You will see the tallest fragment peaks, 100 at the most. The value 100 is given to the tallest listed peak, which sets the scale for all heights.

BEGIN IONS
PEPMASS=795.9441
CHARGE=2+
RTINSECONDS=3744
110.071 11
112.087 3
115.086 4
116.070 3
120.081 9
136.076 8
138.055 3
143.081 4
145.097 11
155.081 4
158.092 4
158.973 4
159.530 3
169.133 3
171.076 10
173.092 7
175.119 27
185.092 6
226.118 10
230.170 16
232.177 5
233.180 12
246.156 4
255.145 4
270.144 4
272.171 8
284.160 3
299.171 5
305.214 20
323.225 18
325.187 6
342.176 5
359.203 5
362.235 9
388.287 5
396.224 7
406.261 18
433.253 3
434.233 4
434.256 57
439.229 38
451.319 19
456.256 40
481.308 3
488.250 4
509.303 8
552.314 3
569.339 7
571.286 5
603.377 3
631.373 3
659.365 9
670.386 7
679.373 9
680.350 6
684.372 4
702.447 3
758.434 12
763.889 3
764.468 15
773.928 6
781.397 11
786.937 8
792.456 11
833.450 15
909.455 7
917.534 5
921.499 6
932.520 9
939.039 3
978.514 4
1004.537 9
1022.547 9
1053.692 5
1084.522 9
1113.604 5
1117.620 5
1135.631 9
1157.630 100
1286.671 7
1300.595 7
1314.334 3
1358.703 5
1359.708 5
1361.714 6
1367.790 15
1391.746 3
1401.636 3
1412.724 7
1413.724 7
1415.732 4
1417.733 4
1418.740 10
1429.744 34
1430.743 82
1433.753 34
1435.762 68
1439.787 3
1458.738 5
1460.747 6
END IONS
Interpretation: [+304.2071]-EPQVYTLPPSR, probability 0.99
Precursor error: -0.1 ppm
Share of listed intensity explained: 40%
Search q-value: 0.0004
Measured neutral mass: 1589.874 Da
Residues whose order the peaks leave open: P2-Q3, P9-S10
Fragment annotation: 112.087 = immonium R-NH3; 136.076 = immonium Y; 158.092 = y1-NH3; 175.119 = y1; 305.214 = tag ion; 325.187 = internal PQV; 342.176 = y3-NH3; 359.203 = y3; 406.261 = a1; 434.256 = b1; 439.229 = y4-NH3; 456.256 = y4; 488.250 = internal PQVY; 552.314 = y5-NH3; 569.339 = y5; 631.373 = a3; 659.365 = b3; 670.386 = y6; 758.434 = b4; 786.937 = prec-H2O++; 833.450 = y7; 921.499 = b5; 932.520 = y8; 1004.537 = b6-H2O; 1022.547 = b6; 1117.620 = b7-H2O; 1135.631 = b7; 1157.630 = y10

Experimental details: Taxon: Homo sapiens. The enzyme used for digestion was trypsin. The peptide ions were fragmented by HCD; the mass spectrometer was Orbitrap Exploris 480.